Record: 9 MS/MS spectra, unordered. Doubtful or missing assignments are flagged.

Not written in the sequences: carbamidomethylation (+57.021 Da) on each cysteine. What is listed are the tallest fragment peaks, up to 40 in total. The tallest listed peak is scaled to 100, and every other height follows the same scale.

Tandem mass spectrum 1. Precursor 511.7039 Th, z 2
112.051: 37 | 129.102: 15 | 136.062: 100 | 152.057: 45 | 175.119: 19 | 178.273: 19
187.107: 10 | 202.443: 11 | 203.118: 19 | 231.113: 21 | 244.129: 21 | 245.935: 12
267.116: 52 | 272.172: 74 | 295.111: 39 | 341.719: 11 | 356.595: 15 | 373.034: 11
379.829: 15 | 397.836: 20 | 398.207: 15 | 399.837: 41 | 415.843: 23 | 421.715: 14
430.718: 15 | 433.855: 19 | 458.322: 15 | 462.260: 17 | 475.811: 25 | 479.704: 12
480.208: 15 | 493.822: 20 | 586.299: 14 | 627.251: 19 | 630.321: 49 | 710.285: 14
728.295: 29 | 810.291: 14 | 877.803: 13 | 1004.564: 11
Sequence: M[Oxidation]FTSTS[Phospho]PR
Confidence: fair, 80%
Competing matches: M[Oxidation]FTS[Phospho]TSPR (speculative, 10%); M[Oxidation]FTST[Phospho]SPR (speculative, 5%)
Too few site-determining ions to place the modification firmly.
Peak identities (best match):
  175.119 y1
  231.113 b2-CH4SO
  267.116 a2
  272.172 y2
  295.111 b2
  479.704 prec-CH4SO++
  627.251 y5
  630.321 y6-H3PO4
  710.285 y6-H2O
  728.295 y6

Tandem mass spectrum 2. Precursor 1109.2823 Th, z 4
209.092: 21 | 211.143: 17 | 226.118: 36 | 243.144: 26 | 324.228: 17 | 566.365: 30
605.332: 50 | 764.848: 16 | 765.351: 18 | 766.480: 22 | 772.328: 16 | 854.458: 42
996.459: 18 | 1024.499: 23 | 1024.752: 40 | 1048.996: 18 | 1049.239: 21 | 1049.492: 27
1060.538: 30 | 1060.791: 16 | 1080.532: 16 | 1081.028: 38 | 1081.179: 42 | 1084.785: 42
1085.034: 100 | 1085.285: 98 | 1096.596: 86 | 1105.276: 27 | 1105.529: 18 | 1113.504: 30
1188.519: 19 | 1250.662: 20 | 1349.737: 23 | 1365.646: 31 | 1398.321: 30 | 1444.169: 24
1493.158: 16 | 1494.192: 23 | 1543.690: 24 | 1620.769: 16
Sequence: unidentified

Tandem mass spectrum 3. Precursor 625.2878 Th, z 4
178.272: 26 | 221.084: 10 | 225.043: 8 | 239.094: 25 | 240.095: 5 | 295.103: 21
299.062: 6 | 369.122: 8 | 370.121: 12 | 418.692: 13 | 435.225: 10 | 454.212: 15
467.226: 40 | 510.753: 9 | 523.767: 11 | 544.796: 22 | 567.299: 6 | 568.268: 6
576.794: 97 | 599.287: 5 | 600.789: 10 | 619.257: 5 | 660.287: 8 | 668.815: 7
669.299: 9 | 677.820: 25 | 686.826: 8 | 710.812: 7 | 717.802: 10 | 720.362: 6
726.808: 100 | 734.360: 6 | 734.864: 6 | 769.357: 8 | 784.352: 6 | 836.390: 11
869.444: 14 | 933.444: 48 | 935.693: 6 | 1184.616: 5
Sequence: unassigned

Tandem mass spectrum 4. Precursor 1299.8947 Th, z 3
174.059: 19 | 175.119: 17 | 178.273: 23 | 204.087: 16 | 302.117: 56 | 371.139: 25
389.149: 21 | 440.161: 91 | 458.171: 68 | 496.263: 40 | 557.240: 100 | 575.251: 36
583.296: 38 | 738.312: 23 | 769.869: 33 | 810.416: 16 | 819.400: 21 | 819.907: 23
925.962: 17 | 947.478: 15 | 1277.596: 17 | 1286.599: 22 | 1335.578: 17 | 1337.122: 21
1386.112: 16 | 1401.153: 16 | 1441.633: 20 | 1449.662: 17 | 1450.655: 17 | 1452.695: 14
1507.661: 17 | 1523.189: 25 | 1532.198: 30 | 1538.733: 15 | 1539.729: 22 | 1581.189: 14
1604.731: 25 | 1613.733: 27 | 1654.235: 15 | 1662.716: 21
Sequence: no confident match

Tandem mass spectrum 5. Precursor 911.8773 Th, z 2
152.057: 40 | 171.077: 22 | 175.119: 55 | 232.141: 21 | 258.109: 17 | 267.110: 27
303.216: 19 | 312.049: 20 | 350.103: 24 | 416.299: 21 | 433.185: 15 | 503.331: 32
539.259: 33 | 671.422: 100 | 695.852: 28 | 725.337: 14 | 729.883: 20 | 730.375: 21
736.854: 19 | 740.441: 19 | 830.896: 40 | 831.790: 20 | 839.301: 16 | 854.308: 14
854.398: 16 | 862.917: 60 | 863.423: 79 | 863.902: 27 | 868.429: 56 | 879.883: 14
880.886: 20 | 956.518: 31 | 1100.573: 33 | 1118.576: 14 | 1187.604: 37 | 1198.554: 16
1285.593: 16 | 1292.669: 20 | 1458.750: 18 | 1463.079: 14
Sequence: STSM[Oxidation]DSGSSES[Phospho]PASLKR
Confidence: firm, 98%
Calculated mass: 1821.7452 Da
Bonds covered: 7 of 16
Residues whose order the peaks leave open: S1-D5, G7-S11, P12-A13
Peak identities:
  171.077 b2-H2O
  175.119 y1
  258.109 b3-H2O
  303.216 y2
  350.103 SM[Oxidation]D internal
  416.299 y3
  503.331 y4
  671.422 y6
  725.337 y14-H3PO4++
  740.441 y7-H3PO4
  879.883 prec-CH4SO++
  956.518 y9-H3PO4
  1100.573 y11-H3PO4
  1187.604 y12-H3PO4
  1198.554 y11
  1285.593 y12

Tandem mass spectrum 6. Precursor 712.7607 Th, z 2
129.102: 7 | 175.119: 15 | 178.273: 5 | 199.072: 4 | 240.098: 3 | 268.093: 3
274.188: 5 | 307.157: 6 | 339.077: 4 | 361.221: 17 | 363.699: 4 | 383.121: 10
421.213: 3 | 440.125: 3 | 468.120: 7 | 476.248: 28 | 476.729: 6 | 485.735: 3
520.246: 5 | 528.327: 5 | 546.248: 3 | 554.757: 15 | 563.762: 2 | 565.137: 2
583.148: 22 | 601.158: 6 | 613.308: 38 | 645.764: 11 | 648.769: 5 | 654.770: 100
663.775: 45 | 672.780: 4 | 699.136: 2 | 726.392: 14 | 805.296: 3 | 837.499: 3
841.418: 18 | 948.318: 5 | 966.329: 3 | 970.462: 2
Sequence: no reliable match

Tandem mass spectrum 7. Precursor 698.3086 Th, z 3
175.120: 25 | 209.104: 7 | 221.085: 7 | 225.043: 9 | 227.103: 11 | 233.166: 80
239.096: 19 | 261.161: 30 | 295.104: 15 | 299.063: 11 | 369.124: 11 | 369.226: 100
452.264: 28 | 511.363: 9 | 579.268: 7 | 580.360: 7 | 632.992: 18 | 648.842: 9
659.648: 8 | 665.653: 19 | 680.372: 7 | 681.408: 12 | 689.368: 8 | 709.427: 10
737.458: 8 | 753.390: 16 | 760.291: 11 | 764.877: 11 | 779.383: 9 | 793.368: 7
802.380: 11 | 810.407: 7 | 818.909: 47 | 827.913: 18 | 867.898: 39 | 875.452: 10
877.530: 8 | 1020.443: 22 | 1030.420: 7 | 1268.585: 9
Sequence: FLMECRNS[Phospho]PVTKT[Phospho]PPR
Confidence: firm, 99%
Calculated mass: 2091.9036 Da
Bonds covered: 4 of 15
Residues whose order the peaks leave open: F1-L2, M3-V10, T11-T13
Peak identities:
  175.120 y1
  233.166 a2
  261.161 b2
  369.226 y3
  452.264 y4-H3PO4
  580.360 y5-H3PO4
  665.653 prec-H3PO4+++
  681.408 y6-H3PO4
  779.383 y6
  802.380 y13-H3PO4++
  867.898 y14-H3PO4++
  877.530 y8-H3PO4
  1020.443 b8-H3PO4

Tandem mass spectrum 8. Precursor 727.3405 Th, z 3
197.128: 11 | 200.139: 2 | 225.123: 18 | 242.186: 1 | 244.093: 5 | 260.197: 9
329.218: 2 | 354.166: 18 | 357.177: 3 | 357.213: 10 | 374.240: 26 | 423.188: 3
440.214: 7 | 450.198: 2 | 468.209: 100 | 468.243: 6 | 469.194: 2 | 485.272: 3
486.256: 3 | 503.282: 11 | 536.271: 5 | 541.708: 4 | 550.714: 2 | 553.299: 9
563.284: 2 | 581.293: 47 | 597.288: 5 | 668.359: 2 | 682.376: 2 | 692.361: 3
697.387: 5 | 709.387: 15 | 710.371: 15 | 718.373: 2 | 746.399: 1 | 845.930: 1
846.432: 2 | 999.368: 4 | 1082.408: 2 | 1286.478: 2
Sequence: unassigned

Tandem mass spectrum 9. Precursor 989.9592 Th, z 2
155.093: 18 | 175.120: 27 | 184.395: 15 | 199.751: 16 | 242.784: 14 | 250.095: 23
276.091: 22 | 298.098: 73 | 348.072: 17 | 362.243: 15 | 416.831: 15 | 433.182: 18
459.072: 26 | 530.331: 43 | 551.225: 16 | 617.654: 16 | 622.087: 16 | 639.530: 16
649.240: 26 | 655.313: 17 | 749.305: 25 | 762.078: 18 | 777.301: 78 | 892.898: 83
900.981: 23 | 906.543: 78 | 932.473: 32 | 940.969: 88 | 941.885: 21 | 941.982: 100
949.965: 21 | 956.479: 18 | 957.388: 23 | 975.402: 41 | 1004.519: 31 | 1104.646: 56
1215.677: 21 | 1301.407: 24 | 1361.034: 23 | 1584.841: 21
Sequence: unknown

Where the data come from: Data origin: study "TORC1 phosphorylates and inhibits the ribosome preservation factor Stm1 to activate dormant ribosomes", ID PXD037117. Organisms in this study: Saccharomyces cerevisiae and Homo sapiens. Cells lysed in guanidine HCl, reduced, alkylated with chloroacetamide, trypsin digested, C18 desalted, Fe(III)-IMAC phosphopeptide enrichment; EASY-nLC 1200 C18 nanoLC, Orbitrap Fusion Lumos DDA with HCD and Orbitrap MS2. Data were collected on Orbitrap Fusion Lumos.